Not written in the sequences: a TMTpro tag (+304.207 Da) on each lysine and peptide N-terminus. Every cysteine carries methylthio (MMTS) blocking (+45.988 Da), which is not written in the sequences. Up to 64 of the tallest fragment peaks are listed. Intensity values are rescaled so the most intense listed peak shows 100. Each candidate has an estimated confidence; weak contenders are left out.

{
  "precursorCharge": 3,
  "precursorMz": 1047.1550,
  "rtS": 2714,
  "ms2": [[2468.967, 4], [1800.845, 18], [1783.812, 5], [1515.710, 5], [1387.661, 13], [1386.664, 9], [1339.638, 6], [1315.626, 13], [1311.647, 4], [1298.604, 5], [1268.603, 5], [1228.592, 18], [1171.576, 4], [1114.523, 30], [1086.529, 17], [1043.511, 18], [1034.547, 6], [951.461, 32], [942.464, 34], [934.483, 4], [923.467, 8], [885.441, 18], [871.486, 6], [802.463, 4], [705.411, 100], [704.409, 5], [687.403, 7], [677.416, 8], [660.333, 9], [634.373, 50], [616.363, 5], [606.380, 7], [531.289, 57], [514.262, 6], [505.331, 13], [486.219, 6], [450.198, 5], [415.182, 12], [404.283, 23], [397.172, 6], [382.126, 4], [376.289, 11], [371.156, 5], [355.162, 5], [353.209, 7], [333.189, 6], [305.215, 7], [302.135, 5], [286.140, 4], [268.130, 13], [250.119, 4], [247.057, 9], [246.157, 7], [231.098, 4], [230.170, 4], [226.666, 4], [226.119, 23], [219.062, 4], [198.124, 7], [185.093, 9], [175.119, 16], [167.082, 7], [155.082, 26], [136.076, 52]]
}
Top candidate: VTEAPCYPGAPSTEASGQTGPQEPTSAR - very strong, 99%
Modifications: only the fixed ones
Calculated monoisotopic mass: 3138.4559 Da
Error: -4.0 ppm
Explained intensity: 92%
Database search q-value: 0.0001
From protein: Alpha-taxilin (TXLNA, P40222)
Location: 518-545
Organism: Homo sapiens
Neutral mass: 3138.443 Da
Ions assigned:
* 136.076 = imm Y
* 155.082 = internal-PG
* 167.082 = internal-PS-18
* 175.119 = y1
* 185.093 = internal-PS
* 198.124 = internal-PQ-28
* 219.062 = internal-PC-28
* 226.119 = internal-PQ
* 231.098 = internal-TE
* 246.157 = y2
* 247.057 = internal-PC
* 268.130 = internal-PST-18
* 286.140 = internal-PST
* 302.135 = internal-TEA
* 305.215 = whole tag
* 333.189 = y3
* 355.162 = internal-PQE
* 376.289 = a1
* 404.283 = b1
* 415.182 = internal-PSTE
* 486.219 = internal-PSTEA
* 505.331 = b2
* 514.262 = y5-17
* 531.289 = y5
* 606.380 = a3
* 616.363 = b3-18
* 634.373 = b3
* 660.333 = y6
* 677.416 = a4
* 687.403 = b4-18
* 705.411 = b4
* 802.463 = b5
* 885.441 = y8
* 923.467 = a6
* 942.464 = y9
* 951.461 = b6
* 1043.511 = y10
* 1086.529 = a7
* 1114.523 = b7
* 1171.576 = y11
* 1228.592 = y12
* 1268.603 = b9
* 1298.604 = y13-17
* 1311.647 = a10
* 1315.626 = y13
* 1339.638 = b10
* 1386.664 = y14
* 1387.661 = y14 13C
* 1515.710 = y15
* 1783.812 = y18-17
* 1800.845 = y18

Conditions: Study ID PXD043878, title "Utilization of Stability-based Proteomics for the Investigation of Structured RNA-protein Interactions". Material from Homo sapiens was analysed. Sample conditions: strain: LNCaP; material: nuclear lysate. Proteins were cut into peptides with trypsin. Fragmentation by HCD; spectra measured on Orbitrap Exploris 480.